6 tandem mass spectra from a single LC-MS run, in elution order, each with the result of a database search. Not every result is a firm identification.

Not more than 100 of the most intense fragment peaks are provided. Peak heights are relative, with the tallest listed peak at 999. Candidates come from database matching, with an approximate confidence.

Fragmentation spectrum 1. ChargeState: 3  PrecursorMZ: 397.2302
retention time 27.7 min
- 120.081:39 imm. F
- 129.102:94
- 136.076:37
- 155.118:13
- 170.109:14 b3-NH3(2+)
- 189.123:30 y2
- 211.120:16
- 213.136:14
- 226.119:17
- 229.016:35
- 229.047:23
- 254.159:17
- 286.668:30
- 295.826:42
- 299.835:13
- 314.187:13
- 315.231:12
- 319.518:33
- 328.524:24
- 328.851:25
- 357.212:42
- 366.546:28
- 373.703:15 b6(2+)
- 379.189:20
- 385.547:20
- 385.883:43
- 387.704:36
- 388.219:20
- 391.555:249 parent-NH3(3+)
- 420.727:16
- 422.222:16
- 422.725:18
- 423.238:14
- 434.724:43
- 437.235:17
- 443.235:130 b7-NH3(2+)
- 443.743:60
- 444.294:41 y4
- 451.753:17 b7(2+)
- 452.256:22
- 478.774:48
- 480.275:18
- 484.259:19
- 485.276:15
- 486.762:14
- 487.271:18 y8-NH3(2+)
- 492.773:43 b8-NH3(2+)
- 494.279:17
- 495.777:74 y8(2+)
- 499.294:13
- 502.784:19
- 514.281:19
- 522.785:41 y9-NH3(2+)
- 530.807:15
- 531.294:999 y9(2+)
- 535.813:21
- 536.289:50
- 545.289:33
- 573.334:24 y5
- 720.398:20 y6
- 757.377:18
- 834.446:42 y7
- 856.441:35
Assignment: KARNFERVLG, 99%

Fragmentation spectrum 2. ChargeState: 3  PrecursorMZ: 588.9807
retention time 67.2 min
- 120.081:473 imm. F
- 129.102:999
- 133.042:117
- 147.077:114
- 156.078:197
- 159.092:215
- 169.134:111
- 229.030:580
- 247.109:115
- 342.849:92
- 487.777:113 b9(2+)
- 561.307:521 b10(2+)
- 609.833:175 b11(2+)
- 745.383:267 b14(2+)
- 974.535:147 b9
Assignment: KVVARGSFEFPVGDAVS, 90%

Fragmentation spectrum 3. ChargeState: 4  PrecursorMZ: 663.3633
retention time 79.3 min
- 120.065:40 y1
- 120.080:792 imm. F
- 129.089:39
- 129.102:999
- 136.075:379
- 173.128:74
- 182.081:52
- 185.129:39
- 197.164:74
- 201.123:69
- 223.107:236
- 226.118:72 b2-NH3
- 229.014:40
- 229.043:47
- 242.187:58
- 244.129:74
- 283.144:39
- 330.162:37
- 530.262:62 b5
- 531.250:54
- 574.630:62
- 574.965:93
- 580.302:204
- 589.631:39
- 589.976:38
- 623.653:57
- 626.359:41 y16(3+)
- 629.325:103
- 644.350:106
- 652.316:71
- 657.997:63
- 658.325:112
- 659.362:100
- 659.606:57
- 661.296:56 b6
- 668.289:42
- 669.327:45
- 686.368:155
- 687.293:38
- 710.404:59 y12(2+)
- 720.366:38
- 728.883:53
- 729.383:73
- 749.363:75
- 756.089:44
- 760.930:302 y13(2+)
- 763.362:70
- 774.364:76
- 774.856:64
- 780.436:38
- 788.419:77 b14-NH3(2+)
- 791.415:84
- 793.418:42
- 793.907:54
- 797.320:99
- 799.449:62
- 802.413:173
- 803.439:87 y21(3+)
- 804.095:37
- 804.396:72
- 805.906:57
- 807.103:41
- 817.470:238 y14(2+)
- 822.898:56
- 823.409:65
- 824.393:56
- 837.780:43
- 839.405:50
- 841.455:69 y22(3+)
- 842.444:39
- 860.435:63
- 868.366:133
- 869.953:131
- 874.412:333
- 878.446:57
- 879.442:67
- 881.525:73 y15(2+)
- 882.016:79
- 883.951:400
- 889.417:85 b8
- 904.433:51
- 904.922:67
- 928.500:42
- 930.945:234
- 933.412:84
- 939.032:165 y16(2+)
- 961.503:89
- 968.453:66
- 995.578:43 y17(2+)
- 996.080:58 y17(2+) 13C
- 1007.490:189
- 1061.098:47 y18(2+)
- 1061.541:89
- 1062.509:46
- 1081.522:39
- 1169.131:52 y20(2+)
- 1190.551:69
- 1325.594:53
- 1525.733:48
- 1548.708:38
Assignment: KNASEMIDKLTLTFNRTRQAVIT, 99%
Another precursor seems to contribute: KC[+57.0215]LELFSELAEDKENY, charge 3, m/z 663.31; its peaks: y1 182.081, y5 668.289, b6 791.415, y7 868.366, b7 878.446, b8 1007.490

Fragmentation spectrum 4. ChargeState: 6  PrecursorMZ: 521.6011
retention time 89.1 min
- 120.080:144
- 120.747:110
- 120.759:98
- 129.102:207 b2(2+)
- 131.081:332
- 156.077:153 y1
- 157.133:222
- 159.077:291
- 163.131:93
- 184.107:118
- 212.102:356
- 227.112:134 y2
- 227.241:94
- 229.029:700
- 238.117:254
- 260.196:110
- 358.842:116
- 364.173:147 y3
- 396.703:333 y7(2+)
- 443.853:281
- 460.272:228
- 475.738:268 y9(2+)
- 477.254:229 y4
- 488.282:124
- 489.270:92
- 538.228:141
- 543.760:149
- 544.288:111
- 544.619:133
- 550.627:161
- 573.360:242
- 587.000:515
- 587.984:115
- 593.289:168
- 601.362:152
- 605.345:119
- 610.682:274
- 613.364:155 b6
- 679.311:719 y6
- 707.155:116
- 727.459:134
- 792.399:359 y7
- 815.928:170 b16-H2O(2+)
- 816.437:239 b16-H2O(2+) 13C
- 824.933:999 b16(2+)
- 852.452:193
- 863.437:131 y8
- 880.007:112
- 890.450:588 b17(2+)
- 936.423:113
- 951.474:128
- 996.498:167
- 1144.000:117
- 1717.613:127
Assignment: KKVADALTNAVAHVDDMPNALSALSDLHAH, 90%

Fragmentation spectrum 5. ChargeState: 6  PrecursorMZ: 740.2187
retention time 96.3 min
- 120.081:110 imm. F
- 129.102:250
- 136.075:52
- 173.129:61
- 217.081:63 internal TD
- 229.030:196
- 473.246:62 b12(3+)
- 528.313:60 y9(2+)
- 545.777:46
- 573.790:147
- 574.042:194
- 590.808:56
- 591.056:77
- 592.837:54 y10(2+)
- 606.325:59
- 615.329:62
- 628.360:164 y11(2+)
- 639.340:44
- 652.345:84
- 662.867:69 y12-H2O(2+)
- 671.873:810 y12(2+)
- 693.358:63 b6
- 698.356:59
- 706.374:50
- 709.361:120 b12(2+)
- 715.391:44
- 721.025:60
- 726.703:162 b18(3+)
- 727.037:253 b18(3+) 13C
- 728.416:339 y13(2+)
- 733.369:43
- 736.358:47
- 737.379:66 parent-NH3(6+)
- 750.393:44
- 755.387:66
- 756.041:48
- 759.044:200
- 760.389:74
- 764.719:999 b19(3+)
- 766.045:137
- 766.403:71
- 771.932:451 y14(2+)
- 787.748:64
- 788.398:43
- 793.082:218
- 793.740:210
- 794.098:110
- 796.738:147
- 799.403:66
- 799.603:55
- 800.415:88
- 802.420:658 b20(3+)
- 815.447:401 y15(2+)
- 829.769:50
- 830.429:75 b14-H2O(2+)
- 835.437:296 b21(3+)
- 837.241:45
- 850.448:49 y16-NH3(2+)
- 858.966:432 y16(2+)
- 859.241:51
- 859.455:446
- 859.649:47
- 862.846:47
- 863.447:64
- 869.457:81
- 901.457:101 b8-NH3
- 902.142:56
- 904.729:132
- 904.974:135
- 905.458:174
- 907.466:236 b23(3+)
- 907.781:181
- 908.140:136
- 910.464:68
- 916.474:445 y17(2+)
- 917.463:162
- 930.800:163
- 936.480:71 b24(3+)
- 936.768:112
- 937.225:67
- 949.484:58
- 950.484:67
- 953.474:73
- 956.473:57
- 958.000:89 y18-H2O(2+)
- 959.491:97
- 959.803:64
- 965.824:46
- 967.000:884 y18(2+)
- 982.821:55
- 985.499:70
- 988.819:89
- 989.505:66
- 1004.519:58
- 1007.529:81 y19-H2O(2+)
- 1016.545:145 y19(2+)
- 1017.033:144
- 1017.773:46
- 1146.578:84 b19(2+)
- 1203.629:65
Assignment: KEIQGHQPRIDDIFERSQNIVTDSSSLSAEAIRQRLADL, 90%

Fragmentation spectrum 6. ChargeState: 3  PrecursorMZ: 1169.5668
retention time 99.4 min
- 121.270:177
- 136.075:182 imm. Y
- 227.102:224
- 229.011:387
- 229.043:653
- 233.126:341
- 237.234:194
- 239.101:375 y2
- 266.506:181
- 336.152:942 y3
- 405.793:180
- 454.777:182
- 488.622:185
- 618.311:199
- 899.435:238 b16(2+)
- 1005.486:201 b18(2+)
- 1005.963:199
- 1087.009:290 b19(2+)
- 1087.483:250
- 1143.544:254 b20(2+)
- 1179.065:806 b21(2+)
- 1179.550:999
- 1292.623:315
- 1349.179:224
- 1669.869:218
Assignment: KENVFPGTTTRTFC[+57.0215]GTPDYIAPEIIAYQPYG, 60%

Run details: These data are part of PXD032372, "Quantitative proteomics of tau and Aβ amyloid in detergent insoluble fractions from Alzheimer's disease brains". The analysed material came from Homo sapiens. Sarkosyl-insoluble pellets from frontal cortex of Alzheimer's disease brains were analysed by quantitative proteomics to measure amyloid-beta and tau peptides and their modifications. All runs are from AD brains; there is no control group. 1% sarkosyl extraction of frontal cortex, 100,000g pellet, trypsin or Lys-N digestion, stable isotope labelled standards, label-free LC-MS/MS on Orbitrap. Recorded for this sample: material: frontal cortex; clinical group: Alzheimer's disease. Protein cleavage by Lys-N. Acquired on Orbitrap Eclipse with HCD.